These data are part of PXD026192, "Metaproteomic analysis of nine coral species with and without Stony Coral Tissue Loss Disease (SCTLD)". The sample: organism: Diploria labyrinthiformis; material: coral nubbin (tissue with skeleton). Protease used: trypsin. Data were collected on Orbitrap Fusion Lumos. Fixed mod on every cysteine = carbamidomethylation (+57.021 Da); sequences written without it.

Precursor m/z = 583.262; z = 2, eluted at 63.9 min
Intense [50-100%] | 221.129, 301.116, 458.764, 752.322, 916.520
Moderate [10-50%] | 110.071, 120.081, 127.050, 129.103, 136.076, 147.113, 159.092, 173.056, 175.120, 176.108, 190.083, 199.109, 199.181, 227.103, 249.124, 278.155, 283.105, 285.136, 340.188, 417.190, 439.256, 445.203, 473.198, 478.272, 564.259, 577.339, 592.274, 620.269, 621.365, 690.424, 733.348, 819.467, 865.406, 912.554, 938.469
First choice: GDQLGMFHFGG
ID confidence: 0.99
Calculated mass: 1164.5022 Da
Matched intensity: 28%
Bonds covered: 5 of 10
Observed mass: 1164.509 Da
Specificity: one end was not made by the enzyme
Ion assignments: 110.07 (imm. H), 120.08 (imm. F), 173.06 (b2), 283.11 (b3-H2O), 301.12 (b3), 417.19 (y4), 473.20 (int GMFH), 564.26 (y5), 752.32 (y7), 865.41 (y8)